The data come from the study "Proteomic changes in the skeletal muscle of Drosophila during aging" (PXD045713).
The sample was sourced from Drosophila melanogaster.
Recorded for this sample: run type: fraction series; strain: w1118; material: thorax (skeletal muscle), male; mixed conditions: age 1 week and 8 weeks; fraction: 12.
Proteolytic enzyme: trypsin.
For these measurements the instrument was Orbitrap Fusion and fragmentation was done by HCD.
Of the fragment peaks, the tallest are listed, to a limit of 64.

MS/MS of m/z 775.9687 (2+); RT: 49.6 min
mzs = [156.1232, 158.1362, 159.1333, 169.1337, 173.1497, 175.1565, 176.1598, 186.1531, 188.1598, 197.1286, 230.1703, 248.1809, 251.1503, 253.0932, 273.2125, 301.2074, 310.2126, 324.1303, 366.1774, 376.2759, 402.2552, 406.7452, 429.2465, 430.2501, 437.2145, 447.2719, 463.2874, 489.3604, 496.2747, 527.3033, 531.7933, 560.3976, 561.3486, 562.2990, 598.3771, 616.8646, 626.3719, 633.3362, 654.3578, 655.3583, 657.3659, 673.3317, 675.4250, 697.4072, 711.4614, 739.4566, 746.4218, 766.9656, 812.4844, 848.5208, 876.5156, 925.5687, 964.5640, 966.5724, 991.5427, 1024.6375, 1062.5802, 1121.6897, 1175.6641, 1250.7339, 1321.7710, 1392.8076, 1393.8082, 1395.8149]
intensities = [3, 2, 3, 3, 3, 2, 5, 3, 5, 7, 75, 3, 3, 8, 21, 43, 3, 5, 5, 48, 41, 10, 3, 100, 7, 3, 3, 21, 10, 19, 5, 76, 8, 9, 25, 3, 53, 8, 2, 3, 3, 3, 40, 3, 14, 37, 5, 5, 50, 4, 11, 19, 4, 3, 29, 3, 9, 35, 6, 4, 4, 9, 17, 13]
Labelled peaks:
m/z 169.1337: int. PV-CO
m/z 197.1286: int. PV
m/z 230.1703: whole tag
m/z 251.1503: int. IH
m/z 253.0932: int. HD
m/z 273.2125: a1
m/z 301.2074: b1
m/z 310.2126: int. PVI
m/z 324.1303: int. HDA
m/z 366.1774: int. IHD
m/z 376.2759: y1
m/z 402.2552: a2
m/z 406.7452: y5^2
m/z 430.2501: b2
m/z 437.2145: int. IHDA
m/z 447.2719: int. PVIH
m/z 463.2874: y6^2
m/z 489.3604: y2
m/z 496.2747: b7^2
m/z 527.3033: b3
m/z 531.7933: b8^2
m/z 560.3976: y3
m/z 561.3486: y8^2
m/z 562.2990: int. PVIHD
m/z 598.3771: a4
m/z 616.8646: y9-H2O^2
m/z 626.3719: b4
m/z 633.3362: int. PVIHDA
m/z 675.4250: y4
m/z 711.4614: a5
m/z 739.4566: b5
m/z 766.9656: p-H2O^2
m/z 812.4844: y5
m/z 848.5208: a6
m/z 876.5156: b6
m/z 925.5687: y6
m/z 991.5427: b7
m/z 1024.6375: y7
m/z 1062.5802: b8
m/z 1121.6897: y8
m/z 1175.6641: b9
m/z 1250.7339: y9
Best match: [TMT6plex]-AEPVIHDALK[TMT6plex]
ID confidence: confident, 99%
Mods: a TMT 6/10/11-plex tag on the N-terminus and a TMT 6/10/11-plex tag on K10
Elemental formula: C65[13C]8H121N15[15N]2O19
Matched intensity: 90%
Bond coverage: 9 of 9
Taxon: Drosophila melanogaster